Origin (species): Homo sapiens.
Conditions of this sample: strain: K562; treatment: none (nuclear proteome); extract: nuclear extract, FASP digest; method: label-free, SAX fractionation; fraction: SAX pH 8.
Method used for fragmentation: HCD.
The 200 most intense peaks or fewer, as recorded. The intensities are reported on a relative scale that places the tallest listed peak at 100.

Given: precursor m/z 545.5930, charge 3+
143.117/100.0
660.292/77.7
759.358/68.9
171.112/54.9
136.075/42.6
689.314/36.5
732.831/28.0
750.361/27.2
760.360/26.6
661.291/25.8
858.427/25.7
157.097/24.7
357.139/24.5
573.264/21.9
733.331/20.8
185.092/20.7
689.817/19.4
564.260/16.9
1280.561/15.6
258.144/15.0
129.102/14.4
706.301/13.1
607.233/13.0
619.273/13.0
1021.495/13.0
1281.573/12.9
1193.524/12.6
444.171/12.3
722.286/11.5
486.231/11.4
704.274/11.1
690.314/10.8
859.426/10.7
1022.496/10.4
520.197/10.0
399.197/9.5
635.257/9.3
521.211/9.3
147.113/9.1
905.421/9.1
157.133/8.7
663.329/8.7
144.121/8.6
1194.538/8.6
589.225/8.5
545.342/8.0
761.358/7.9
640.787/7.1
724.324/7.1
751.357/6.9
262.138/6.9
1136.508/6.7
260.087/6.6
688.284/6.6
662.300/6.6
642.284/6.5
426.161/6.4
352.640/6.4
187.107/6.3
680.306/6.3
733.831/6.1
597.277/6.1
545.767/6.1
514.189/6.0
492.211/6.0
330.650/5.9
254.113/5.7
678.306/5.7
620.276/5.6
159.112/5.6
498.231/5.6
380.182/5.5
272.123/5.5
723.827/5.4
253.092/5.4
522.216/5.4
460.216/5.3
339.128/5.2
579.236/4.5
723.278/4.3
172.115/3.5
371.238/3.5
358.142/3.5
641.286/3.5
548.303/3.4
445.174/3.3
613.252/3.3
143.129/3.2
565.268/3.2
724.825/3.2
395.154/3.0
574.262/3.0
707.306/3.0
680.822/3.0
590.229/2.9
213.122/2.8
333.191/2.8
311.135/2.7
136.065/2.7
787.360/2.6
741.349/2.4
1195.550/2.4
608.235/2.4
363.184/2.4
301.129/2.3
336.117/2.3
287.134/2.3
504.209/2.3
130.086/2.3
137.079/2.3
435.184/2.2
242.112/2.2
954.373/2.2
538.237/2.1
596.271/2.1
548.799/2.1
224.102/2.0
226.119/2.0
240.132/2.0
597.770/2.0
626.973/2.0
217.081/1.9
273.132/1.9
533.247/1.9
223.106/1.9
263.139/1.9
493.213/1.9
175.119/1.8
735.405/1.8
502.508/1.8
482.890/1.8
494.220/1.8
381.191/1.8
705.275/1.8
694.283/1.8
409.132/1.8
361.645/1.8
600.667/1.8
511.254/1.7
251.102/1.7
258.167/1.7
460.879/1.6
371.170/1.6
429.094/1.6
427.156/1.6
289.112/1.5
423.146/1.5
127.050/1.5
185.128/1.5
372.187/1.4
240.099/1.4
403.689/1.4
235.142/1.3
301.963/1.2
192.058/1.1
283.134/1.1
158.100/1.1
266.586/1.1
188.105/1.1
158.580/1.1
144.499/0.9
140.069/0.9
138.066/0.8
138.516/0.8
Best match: AVSPSGDYVVSSSHDK 0.99
Monoisotopic mass: 1633.7584 Da; Error: -0.7 ppm; Share of listed intensity explained: 72%
Peak annotations:
- y1-H2O+, 129.102
- y1-NH3+, 130.086
- immonium Y, 136.075
- immonium Y isotope, 137.079
- a2+, 143.117
- a2+ isotope, 144.121
- y1+, 147.113
- int. SP-CO, 157.097
- int. SP-CO isotope, 158.100
- int. VS-CO, 159.112
- b2+, 171.112
- b2+ isotope, 172.115
- int. SP, 185.092
- int. VS, 187.107
- int. PSG-H2O, 224.102
- int. YV-CO, 235.142
- b3-H2O+, 240.132
- int. PSG, 242.112
- int. HD, 253.092
- int. SPS-H2O, 254.113
- b3+, 258.144
- int. SGD, 260.087
- y2+, 262.138
- int. YV, 263.139
- int. SPS, 272.123
- y5++, 287.134
- y6++, 330.650
- int. GDY, 336.117
- int. PSGD, 357.139
- int. PSGD isotope, 358.142
- y7++, 380.182
- y3-H2O+, 381.191
- y3+, 399.197
- int. SGDY, 423.146
- int. SSHD, 427.156
- int. GDYV, 435.184
- y4+, 486.231
- y9++, 511.254
- y5+, 573.264
- y5+ isotope, 574.262
- b7-H2O+, 596.271
- y11++, 597.277
- int. PSGDYV, 619.273
- int. PSGDYV isotope, 620.276
- y12++, 640.787
- y12++ isotope, 641.286
- y6-H2O+, 642.284
- y6+, 660.292
- y6+ isotope, 661.291
- y6+ 2nd isotope, 662.300
- b14-H2O++, 678.306
- y13-H2O++, 680.306
- y13++, 689.314
- y13++ isotope, 689.817
- y13++ 2nd isotope, 690.314
- y14-H2O++, 723.827
- y14-NH3++, 724.324
- y14-NH3++ isotope, 724.825
- y14++, 732.831
- y14++ isotope, 733.331
- y14++ 2nd isotope, 733.831
- y7-H2O+, 741.349
- y7+, 759.358
- y7+ isotope, 760.360
- y7+ 2nd isotope, 761.358
- y8+, 858.427
- y8+ isotope, 859.426
- y9+, 1021.495
- y9+ isotope, 1022.496
- y10+, 1136.508
- y11+, 1193.524
- y12+, 1280.561
- y12+ isotope, 1281.573